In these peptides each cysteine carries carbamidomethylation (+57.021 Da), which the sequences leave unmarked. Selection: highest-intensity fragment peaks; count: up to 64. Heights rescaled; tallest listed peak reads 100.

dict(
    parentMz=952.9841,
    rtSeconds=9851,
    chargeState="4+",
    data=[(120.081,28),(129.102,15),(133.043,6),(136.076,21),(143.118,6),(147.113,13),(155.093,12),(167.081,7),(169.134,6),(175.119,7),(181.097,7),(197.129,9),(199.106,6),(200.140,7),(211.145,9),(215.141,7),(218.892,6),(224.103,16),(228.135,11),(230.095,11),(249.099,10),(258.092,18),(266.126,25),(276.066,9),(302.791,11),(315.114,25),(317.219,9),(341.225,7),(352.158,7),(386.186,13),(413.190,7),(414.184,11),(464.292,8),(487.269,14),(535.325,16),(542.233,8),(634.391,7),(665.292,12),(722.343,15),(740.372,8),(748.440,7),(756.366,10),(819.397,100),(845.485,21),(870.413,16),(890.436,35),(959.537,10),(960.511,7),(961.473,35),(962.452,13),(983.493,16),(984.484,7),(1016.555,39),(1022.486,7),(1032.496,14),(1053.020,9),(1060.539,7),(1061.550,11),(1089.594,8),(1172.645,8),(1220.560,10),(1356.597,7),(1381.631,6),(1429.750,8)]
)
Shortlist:
* HQFETLNIPVDSEHPLFVYLPCGVGGGPGGVAFGLK	90%
Mods: only the fixed ones; Calculated mass: 3807.9083 Da; Precursor mass error: -0.3 ppm; Share of listed intensity explained: 42%; Cleavages seen: 17 of 35; Protein match: D-serine dehydratase (dsdA, B4EUC4); Location: 259-294; Precursor neutral mass: 3807.907 Da; Stretches of unproven order: H1-Q2, T5-L6, P9-L20, P21-C22, G23-V24, G34-L35
Explained peaks: 147.113 -> y1+ | 317.219 -> y3+ | 464.292 -> y4+ | 535.325 -> y5+ | 634.391 -> y6+ | 748.440 -> y8+ | 845.485 -> y9+ | 959.537 -> y11+ | 1016.555 -> y12+ | 1172.645 -> y14+ | 1429.750 -> y16+ | 266.126 -> b2+ | 413.190 -> b3+ | 542.233 -> b4+ | 756.366 -> b6+ | 870.413 -> b7+ | 983.493 -> b8+ | 129.102 -> y1-H2O+ | 249.099 -> b2-NH3+ | 228.135 -> int. GVA | 315.114 -> int. PCG | 414.184 -> int. PCGV | 665.292 -> int. PVDSEH | 120.081 -> immonium F | 133.043 -> immonium C(cam) | 136.076 -> immonium Y
Likely co-fragmented peptide: GNPTVEAEVHLEGGFVGMAAAPSGASTGSR (3+), giving 175.119 -> y1+ | 722.343 -> y8+ | 819.397 -> y9+ | 890.436 -> y10+ | 961.473 -> y11+

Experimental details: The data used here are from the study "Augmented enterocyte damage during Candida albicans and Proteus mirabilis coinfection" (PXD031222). Organisms in this study: Candida albicans and Proteus mirabilis HI4320. Digestion protease: trypsin. Mass spectrometer: Q Exactive HF.